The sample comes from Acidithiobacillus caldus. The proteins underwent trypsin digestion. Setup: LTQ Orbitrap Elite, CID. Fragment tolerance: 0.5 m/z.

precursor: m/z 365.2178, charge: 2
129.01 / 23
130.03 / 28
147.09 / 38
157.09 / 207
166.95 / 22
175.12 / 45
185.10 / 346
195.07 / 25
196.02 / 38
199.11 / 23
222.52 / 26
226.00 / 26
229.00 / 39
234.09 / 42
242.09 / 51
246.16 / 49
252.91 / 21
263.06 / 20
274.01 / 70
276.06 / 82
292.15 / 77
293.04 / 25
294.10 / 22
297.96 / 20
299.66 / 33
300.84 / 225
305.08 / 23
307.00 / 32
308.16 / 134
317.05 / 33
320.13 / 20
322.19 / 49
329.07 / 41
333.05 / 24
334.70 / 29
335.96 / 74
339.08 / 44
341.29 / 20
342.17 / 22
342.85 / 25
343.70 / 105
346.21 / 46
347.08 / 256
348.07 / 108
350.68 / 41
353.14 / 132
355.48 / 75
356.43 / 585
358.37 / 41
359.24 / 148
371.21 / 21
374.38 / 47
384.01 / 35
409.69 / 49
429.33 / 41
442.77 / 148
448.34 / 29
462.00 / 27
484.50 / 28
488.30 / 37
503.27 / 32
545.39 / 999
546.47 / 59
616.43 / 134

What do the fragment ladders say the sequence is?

Taking the precursor at m/z 365.2178 with its charge of 2+, we get a neutral mass of 728.421 Da.

y series, C-terminal end first, starting from the mass of water plus a proton (19.018):
y1 175.12: +156.10 = R
y2 246.16: +71.04 = A
y3 359.24: +113.08 = L/I
y4 488.30: +129.06 = E
y5 545.39: +57.09 = G
y6 616.43: +71.04 = A
MH+ - last y ion: 113.00 = L/I

b series, read from the N-terminus, starting from a proton (1.007):
b2 185.10: +184.09 = a gap consistent with A + L/I, or P + S
b3 242.09: +56.99 = G
b4 371.21: +129.12 = E
The last b ion falls 340.21 short of MH+ minus water, which corresponds to an unread stretch

It matches LAGEIAR, which is 728.418 Da by calculation. Note that the steps do not separate L from I.

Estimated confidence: 99%
Assigned peaks: y5 at 545.39; precursor-H2O++ at 356.43; b2 at 185.10; a2 or y1-H2O at 157.09; y3 at 359.24; y6 at 616.43; b4-H2O at 353.14; y5 iso1 at 546.47; b3 at 242.09; y2 at 246.16; y1 at 175.12; y4 at 488.30; y3-NH3 at 342.17; b4 at 371.21